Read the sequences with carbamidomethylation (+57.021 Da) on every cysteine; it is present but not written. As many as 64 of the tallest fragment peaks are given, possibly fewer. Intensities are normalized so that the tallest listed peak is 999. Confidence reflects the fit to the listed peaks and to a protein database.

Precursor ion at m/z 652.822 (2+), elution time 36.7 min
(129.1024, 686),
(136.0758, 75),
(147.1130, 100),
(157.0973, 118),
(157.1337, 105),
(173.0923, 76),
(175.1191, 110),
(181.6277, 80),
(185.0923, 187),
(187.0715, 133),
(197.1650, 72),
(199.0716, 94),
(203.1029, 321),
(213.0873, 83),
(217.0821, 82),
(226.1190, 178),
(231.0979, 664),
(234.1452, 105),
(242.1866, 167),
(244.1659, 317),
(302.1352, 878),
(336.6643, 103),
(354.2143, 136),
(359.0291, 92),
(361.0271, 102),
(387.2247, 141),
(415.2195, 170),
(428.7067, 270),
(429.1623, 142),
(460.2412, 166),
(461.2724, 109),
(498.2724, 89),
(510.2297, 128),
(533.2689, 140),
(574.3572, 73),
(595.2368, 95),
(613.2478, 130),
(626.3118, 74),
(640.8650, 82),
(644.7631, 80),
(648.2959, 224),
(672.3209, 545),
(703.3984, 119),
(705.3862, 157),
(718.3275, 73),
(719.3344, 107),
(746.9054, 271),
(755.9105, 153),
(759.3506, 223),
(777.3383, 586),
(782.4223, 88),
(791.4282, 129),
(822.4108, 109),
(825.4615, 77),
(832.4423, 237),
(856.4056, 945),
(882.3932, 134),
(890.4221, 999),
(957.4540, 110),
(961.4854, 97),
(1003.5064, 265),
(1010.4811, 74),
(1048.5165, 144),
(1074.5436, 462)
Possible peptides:
1. TEAILEDEQTR, probability 0.99
Mods: none
Share of listed intensity explained: 38%
Neutral mass: 1303.629 Da
Ions assigned:
  175.1191 y1
  203.1029 a2
  213.0873 b2-H2O
  231.0979 b2
  302.1352 b3
  387.2247 a4
  415.2195 b4
  533.2689 y4
  648.2959 y5
  777.3383 y6
  890.4221 y7
  1003.5064 y8
  1074.5436 y9
Likely also present: EGASEEEINLSK/2 at m/z 653.31, with y1 147.1130, b2 187.0715, y2 234.1452, y4 461.2724, y5 574.3572, y6 703.3984, y7 832.4423, y8 961.4854, y9 1048.5165

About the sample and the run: Origin (species): Cricetulus griseus. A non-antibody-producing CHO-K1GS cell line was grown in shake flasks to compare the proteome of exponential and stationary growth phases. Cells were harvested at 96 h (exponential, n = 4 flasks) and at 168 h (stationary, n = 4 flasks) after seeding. Sample conditions: strain: CHO-K1GS (non-antibody producing); material: cell pellet; medium: CD FortiCHO with 4 mM L-glutamine; treatment: cycloheximide before harvest; dose: 100 µg/ml for 5 min; time: 96 h (exponential phase). The digest was prepared with trypsin. Peptides were fragmented with HCD and the spectra were recorded on Orbitrap Eclipse.